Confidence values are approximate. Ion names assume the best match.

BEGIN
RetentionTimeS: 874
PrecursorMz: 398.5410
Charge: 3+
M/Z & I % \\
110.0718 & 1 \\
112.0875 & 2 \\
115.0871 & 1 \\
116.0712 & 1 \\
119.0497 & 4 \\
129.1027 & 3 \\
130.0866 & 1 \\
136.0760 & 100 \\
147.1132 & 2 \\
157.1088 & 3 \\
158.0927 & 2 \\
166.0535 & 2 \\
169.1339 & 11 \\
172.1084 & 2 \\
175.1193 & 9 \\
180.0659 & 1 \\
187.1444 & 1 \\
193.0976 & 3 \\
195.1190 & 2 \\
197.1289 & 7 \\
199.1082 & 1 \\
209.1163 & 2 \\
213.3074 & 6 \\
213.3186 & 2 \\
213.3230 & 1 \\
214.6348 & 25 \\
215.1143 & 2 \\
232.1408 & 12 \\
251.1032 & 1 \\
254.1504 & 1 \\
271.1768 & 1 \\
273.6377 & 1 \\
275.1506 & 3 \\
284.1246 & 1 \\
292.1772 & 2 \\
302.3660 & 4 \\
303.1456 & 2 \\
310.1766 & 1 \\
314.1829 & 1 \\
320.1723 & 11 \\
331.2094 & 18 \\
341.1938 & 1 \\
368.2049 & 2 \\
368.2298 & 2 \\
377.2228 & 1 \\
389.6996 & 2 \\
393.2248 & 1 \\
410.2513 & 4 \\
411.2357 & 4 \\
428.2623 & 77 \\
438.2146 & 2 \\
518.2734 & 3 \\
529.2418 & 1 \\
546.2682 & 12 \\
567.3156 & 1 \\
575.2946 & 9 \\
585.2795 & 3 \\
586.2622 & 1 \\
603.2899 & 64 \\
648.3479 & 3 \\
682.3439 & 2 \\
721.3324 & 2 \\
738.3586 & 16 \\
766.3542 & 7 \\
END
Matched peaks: 136.08 imm. Y | 428.26 y4+ | 603.29 b5+ | 214.63 y4++ | 331.21 y3+ | 738.36 a6+ | 546.27 b4+ | 232.14 y2+ | 169.13 internal-PV-CO | 320.17 b2+ | 575.29 a5+ | 175.12 y1+ | 766.35 b6+ | 197.13 internal-PV | 411.24 y4-NH3+ | 410.25 y4-H2O+ | 648.35 y6+ | 585.28 b5-H2O+ | 157.11 y1-H2O+ | 518.27 a4+ | 215.11 y2-NH3+ | 112.09 imm. R-NH3 | 303.15 b2-NH3+ | 158.09 y1-NH3+ | 292.18 a2+ | 209.12 b3++ | 284.12 internal-PEG | 314.18 y3-NH3+ | 586.26 b5-NH3+ | 529.24 b4-NH3+ | 273.64 b4++ | 254.15 internal-PVG
Best match: RYPEGYPVGR
Estimated probability: 99%
Elemental formula: C54H80N16O15
Theoretical neutral mass: 1192.5989 Da
Bond coverage: 8 of 9
Taxon: Legionella pneumophila
Order not fixed by the main ion series: R1-Y2

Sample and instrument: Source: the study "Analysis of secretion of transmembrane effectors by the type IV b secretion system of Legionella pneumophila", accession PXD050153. Sample organism: Legionella pneumophila. Enzymatic digestion was performed using trypsin. The spectra come from Q Exactive, and fragmentation was by HCD.